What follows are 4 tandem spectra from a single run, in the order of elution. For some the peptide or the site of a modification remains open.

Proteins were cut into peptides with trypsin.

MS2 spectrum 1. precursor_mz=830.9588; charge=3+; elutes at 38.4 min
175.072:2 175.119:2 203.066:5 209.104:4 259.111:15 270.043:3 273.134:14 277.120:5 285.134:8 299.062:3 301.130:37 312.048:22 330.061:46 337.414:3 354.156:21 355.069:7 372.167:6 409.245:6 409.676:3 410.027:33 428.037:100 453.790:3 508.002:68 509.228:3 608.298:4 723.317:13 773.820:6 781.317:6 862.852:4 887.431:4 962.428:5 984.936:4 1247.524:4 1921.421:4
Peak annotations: no assignments
First choice: no confident match

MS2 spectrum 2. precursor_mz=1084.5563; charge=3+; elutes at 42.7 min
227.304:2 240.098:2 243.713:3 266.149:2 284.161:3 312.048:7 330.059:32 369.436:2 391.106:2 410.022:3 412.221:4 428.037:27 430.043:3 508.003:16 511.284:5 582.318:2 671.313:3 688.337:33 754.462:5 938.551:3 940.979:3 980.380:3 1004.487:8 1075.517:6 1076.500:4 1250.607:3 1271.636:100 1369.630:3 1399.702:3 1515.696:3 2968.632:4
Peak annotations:
ion	m/z
y14	1271.636
y7	688.337
y11	1004.487
y12	1075.517
internal PSVQ	412.221
y25^2	1250.607
y7-17	671.313
internal PSV	284.161
internal PSV-18	266.149
First choice: KLPSVQVADVEATQQEEKPVASSAAPASSGNR
Confidence: 40%
Other possibilities: KLPSVQVADVEATQQEEKPVAGSTAPASSGNR, probability 20%; none of these, probability 40%
More than one peptide fits the precursor and some of the fragments.

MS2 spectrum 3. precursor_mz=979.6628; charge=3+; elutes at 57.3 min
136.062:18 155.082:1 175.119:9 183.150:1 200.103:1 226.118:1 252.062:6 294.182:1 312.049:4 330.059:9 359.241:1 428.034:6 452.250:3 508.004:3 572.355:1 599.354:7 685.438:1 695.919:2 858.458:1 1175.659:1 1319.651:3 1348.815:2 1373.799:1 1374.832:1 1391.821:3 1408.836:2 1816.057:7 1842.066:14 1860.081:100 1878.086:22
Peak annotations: no assignments
First choice: unassigned

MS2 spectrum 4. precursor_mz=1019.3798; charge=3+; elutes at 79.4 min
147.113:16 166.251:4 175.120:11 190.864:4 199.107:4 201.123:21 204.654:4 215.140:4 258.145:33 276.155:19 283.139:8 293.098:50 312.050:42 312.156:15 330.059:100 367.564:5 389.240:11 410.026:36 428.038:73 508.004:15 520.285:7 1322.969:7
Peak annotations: no assignments
First choice: not identified